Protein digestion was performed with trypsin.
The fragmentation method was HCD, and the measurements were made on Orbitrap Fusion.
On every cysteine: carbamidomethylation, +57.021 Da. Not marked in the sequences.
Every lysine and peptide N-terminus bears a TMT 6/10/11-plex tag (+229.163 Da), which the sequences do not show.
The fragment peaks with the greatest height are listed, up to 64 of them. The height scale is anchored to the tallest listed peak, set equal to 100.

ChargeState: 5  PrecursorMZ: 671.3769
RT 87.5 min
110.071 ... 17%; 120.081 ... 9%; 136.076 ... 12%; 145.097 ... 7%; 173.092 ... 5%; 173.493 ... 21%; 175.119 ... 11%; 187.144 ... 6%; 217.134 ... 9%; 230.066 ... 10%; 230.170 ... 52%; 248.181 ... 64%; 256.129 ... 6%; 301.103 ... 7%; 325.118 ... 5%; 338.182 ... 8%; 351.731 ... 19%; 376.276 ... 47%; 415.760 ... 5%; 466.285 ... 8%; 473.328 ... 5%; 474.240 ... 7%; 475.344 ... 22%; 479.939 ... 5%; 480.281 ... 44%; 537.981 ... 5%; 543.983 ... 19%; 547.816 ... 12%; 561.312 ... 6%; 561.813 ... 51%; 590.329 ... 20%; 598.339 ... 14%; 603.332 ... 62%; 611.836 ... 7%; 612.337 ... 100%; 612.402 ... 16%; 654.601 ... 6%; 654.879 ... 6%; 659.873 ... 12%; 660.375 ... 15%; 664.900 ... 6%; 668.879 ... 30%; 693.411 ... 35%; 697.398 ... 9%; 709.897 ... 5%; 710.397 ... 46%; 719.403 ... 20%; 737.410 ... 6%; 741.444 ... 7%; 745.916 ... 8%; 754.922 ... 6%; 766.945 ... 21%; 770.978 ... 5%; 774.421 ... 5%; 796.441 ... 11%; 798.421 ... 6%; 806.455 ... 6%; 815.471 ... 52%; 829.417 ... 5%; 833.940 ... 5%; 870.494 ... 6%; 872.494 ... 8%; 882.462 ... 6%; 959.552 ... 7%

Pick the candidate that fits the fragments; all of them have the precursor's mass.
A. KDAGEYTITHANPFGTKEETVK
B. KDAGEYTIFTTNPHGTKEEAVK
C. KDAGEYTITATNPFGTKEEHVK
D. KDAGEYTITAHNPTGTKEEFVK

Candidate C. The b and y ion matches total 10 for A, 10 for B, 20 for C and 11 for D.

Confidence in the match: 99%
Ions assigned:
376.276  y1
475.344  y2
612.402  y3
741.444  y4
870.494  y5
664.900  y7^2
693.411  y8^2
766.945  y9^2
815.471  y10^2
543.983  y10^3
872.494  y11^2
351.731  b2^2
415.760  b4^2
959.552  b5
480.281  b5^2
561.813  b6^2
612.337  b7^2
668.879  b8^2
719.403  b9^2
754.922  b10^2
603.332  b7-H2O^2
659.873  b8-H2O^2
710.397  b9-H2O^2
745.916  b10-H2O^2
796.441  b11-H2O^2
145.097  TA-CO internal
173.092  TA internal
110.071  imm(H)
120.081  imm(F)
136.076  imm(Y)
230.170  whole tag
660.375  b8-H2O^2 isotope